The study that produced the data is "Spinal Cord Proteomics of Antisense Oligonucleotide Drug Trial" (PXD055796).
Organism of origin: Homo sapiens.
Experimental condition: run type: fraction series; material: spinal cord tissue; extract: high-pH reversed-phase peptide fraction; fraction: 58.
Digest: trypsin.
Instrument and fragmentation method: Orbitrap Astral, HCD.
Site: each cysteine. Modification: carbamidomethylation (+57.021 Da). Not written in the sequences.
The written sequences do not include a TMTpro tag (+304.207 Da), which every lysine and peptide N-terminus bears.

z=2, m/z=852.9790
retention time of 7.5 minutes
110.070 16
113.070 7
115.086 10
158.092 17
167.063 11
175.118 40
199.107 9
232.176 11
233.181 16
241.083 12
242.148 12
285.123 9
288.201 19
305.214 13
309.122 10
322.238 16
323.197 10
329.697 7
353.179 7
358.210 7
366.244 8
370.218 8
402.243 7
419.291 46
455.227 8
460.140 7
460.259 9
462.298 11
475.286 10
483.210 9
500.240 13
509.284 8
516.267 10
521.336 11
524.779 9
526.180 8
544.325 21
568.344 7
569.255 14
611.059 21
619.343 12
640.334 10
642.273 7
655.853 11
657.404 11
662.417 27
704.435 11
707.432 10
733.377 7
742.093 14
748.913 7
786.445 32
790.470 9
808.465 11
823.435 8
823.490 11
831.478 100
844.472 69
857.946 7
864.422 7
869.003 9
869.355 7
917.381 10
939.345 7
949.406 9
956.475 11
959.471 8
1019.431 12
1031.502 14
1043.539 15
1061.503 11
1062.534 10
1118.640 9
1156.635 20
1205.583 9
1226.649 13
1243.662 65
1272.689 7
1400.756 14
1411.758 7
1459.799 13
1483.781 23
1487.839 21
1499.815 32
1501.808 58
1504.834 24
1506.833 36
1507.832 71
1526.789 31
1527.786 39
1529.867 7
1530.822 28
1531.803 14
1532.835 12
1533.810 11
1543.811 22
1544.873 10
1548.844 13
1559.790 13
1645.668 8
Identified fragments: 175.118 = y1 +R, 288.201 = y2 +L, 544.325 = y4 +QQ, 657.404 = y5 +L, 786.445 = y6 +E, 1043.539 = y8 +QE, 1156.635 = y9 +I, 1243.662 = y10 +S, 462.298 = b1 +R[+0.9840], 662.417 = b3 +SI, 790.470 = b4 +Q, 460.259 = b5^2 +E, 524.779 = b6^2 +E, 1530.822 = b10, 158.092 = y1-NH3, 1226.649 = y10-NH3, 516.267 = b6-NH3^2, 1272.689 = b8-NH3, 521.336 = a2, 844.472 = precursor-NH3^2, 305.214 = intact tag
Assignment: R[+0.9840]SIQEELQQLR - very likely
Mods: citrullination on R1
Formula: C66[13C]7H126N20[15N]2O24
Monoisotopic mass: 1703.9491 Da
Share of listed intensity explained: 28%
Bond coverage: 9 of 10
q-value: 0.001
Taxon: Homo sapiens